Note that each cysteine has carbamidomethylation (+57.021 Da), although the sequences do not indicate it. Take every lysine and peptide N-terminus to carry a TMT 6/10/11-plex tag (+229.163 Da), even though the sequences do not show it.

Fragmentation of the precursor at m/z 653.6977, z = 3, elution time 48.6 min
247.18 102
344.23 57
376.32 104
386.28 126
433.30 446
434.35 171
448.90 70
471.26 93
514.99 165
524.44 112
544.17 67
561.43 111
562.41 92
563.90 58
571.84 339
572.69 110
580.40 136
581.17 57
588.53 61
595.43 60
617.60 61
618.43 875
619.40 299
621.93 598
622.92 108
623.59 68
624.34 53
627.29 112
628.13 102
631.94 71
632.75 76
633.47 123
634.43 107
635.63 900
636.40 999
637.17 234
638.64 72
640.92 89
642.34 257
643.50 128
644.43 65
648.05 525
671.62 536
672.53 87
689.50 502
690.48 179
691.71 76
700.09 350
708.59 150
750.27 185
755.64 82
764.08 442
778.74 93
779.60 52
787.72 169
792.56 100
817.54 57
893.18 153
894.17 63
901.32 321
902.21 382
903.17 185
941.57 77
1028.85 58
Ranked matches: {"RPSVGSQSNQAGQGK": 0.99}
Theoretical neutral mass: 1958.0699 Da
Matched intensity: 52%
Bond coverage: 10 of 14
Species: Homo sapiens
Measured neutral mass: 1958.071 Da
Stretches of unproven order: P2-G5, S6-Q7
Annotation:
ion	m/z
y1	376.32
b1	386.28
y2	433.30
y2 M+1	434.35
b7^2	471.26
b8^2	514.99
y3	561.43
b9^2	571.84
y10^2	617.60
y4	618.43
y4 M+1	619.40
b10^2	635.63
precursor-18^3	648.05
b11^2	671.62
y5	689.50
y5 M+1	690.48
b12^2	700.09
b13^2	764.08
y14^2	787.72
b14^2	792.56
y6	817.54
b7	941.57
b8	1028.85

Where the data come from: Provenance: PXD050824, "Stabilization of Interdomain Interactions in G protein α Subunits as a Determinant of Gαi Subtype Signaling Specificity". The sample was obtained from Homo sapiens. Proteins were subjected to digestion with trypsin. Spectra were acquired by CID fragmentation; the instrument was Orbitrap Fusion. Fragment m/z values are accurate only to about 0.5.